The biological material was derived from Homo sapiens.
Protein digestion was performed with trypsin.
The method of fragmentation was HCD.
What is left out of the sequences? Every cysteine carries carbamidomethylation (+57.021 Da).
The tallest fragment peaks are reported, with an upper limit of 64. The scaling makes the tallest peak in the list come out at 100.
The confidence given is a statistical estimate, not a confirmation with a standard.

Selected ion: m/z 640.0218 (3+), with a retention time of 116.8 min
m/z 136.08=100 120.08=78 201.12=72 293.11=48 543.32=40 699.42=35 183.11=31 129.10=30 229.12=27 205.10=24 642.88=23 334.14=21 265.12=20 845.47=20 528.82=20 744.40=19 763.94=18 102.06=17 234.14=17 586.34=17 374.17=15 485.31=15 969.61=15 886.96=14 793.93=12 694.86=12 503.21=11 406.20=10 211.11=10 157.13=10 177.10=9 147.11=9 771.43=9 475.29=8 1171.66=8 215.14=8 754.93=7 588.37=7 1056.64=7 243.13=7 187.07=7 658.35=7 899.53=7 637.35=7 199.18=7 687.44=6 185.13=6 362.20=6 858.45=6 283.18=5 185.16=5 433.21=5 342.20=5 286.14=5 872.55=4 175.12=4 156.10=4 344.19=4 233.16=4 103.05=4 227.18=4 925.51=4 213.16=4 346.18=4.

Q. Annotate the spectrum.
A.
147.11 → y1 +K
234.14 → y2 +S
362.20 → y3 +Q
475.29 → y4 +L
588.37 → y5 +L
687.44 → y6 +V
872.55 → y8 +GK
969.61 → y9 +P
485.31 → y9^2+
1056.64 → y10 +S
528.82 → y10^2+
1171.66 → y11 +D
586.34 → y11^2+
642.88 → y12^2+ +L
699.42 → y13^2+ +L
763.94 → y14^2+ +E
845.47 → y15^2+ +Y
229.12 → b2 +EV
129.10 → y1-H2O
344.19 → y3-H2O
754.93 → y14-H2O^2+
211.11 → b2-H2O
374.17 → b3-H2O
503.21 → b4-H2O
102.06 → a1
201.12 → a2
185.16 → internal-VL-CO
199.18 → internal-LL-CO
213.16 → internal-VL
215.14 → internal-EL-CO
227.18 → internal-LL
243.13 → internal-EL
265.12 → internal-YE-CO
283.18 → internal-PGK
293.11 → internal-YE
342.20 → internal-LLD
406.20 → internal-YEL
136.08 → Y immonium

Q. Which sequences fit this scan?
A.
- EVYELLDSPGKVLLQSK (high, 99%)